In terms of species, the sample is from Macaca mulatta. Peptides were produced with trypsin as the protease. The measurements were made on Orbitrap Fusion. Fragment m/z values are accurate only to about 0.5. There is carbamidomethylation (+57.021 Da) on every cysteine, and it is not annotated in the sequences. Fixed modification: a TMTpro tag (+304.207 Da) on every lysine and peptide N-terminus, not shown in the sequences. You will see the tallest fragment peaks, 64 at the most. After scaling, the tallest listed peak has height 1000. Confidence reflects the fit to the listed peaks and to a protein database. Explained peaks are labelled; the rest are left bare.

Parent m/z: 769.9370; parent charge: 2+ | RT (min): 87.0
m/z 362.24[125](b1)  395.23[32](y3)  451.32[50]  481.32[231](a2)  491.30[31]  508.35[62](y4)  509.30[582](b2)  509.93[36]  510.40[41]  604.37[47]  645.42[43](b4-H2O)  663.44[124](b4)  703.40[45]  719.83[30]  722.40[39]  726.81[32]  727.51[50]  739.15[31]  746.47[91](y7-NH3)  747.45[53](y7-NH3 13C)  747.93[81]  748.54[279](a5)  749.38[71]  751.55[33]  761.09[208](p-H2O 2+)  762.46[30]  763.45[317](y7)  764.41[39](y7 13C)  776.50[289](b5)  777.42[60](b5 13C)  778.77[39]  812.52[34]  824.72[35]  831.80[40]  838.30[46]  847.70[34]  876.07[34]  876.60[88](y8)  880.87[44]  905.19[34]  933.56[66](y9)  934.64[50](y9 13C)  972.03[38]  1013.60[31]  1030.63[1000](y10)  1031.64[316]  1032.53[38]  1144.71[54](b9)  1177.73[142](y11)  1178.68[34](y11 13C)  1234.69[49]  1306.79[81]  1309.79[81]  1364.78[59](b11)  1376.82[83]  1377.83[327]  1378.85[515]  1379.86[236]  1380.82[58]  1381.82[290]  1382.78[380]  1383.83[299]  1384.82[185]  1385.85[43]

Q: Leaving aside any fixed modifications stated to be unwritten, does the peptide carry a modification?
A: None.

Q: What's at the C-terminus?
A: Arginine (R)

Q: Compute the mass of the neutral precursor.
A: From (m/z − 1.00728) × 2 we get 1537.859 Da.

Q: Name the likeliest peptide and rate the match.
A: {"GFPGLPGTLGYR": "99%"}

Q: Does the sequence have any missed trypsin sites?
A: Missed sites: 0.

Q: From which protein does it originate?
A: Collagen type IV alpha 3 chain (COL4A3, A0A5F8A8G3), residues 133 to 144 (not unique: other genes encoding it, 1).

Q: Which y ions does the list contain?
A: y3, y4, y7, y8, y9, y10 and y11.

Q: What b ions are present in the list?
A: b1, b2, b4, b5, b9 and b11.